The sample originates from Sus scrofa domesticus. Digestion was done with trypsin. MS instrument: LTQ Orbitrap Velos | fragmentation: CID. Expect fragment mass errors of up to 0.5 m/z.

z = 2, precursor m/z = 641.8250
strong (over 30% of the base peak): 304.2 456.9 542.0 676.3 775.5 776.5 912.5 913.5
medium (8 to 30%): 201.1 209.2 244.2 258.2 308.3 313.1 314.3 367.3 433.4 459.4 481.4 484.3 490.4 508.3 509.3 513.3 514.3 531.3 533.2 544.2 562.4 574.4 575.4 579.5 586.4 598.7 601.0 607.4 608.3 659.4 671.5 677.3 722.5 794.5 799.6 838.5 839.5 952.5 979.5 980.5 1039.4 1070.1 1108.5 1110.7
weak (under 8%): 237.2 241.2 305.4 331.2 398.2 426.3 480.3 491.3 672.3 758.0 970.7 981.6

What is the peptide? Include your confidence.
SLGLHVNEEER
Estimated probability: 99%

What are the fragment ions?
304.2 y2, 562.4 y4, 676.3 y5, 775.5 y6, 912.5 y7, 456.9 y7²⁺, 513.3 y8²⁺, 542.0 y9²⁺, 201.1 b2, 258.2 b3, 508.3 b5, 607.4 b6, 979.5 b9, 1108.5 b10, 544.2 y4-H2O, 241.2 b3-NH3, 480.3 a5, 490.4 b9²⁺ or b5-H2O, 608.3 b6 13C, 677.3 y5 13C, 776.5 y6 13C, 913.5 y7 13C, 980.5 b9 13C

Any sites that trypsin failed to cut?
No.

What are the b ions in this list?
b2, b3, b5, b6, b9 and b10.

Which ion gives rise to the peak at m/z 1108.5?
The ion b10 accounts for m/z 1108.5: the first 10 residues (SLGLHVNEEE), charge 1+.